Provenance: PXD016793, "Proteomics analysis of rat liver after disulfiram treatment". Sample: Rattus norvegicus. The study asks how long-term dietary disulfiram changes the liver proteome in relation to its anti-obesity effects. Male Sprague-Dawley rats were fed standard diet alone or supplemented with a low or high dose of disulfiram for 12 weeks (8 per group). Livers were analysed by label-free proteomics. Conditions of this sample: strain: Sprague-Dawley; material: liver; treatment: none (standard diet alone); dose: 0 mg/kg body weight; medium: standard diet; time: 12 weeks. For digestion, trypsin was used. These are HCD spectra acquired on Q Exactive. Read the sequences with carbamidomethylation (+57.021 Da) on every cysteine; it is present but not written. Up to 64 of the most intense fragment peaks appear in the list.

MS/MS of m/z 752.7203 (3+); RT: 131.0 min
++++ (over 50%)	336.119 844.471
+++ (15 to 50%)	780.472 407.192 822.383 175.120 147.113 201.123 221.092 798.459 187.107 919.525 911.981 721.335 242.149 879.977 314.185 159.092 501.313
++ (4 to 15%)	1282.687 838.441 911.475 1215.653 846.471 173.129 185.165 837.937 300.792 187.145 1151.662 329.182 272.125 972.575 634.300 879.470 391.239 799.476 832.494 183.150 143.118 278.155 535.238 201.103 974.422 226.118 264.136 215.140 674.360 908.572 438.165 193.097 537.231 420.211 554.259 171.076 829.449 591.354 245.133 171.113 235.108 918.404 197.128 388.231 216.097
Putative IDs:
  YGDVFSLQMGWKPM[Oxidation]VIVNR (prob. 90%)
PTMs: oxidation on M14; Chemical formula: C103H158N26O27S2; Calculated monoisotopic mass: 2255.1231 Da; Precursor error: +7.1 ppm; Matched intensity: 44%; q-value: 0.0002; Observed mass: 2255.139 Da
Peak identities: 175.120 = y1, 388.231 = y3, 501.313 = y4, 844.471 = y7, 972.575 = y8, 1215.653 = y10, 837.937 = y14++, 911.475 = y15++, 221.092 = b2, 336.119 = b3, 780.472 = y7-CH4SO, 908.572 = y8-CH4SO, 1151.662 = y10-CH4SO, 193.097 = a2, 272.125 = int GDV, 329.182 = int SLQ, 159.092 = immonium W, 838.441 = y14++ M+1, 911.981 = y15++ M+1